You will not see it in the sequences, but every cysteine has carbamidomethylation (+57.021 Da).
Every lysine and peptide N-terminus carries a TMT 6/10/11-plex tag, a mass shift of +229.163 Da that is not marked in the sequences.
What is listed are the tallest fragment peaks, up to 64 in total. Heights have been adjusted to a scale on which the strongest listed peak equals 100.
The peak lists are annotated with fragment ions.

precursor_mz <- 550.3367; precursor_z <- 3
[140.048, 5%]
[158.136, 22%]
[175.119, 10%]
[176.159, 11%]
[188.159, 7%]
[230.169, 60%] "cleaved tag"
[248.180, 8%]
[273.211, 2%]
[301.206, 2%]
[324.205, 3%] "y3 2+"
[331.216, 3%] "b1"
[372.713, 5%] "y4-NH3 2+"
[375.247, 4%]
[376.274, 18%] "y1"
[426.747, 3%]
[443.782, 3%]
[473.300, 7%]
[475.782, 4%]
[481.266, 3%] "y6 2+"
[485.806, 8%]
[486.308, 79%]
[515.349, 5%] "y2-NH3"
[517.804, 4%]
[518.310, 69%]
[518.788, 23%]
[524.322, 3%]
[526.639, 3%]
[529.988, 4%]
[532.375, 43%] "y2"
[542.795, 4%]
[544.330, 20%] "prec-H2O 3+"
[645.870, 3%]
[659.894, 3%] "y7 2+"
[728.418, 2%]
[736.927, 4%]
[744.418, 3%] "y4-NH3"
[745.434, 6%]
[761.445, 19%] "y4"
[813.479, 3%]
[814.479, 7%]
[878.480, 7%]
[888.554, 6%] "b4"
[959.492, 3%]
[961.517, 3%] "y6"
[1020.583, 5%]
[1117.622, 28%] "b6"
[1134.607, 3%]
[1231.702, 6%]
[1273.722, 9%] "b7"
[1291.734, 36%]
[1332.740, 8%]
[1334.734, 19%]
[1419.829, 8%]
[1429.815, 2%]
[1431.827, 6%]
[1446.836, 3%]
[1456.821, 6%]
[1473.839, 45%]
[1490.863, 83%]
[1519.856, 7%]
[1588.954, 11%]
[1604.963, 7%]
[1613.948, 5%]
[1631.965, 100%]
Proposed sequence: TKAENDRK 0.99
PTMs: only the fixed ones | Elemental formula: C62[13C]12H128N17[15N]3O21 | Monoisotopic mass: 1647.9877 Da | Precursor error: +0.4 ppm | Matched intensity: 25% | Cleavages seen: 6 of 7 | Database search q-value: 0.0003 | From protein: FERM domain-containing protein (NEMVEDRAFT_v1g247943, A7SXF9) | Protein positions: 333-340 | Neutral mass: 1647.988 Da | Order not shown by the fragments: A3-E4

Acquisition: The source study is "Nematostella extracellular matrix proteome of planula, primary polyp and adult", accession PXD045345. The biological source of the sample is Nematostella vectensis. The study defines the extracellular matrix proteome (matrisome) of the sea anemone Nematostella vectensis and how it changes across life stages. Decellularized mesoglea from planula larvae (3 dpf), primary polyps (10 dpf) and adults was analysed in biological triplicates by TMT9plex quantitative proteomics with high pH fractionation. Sample details: material: decellularized mesoglea (extracellular matrix). The peptides result from digestion with trypsin. The experiment used Q Exactive as its mass spectrometer.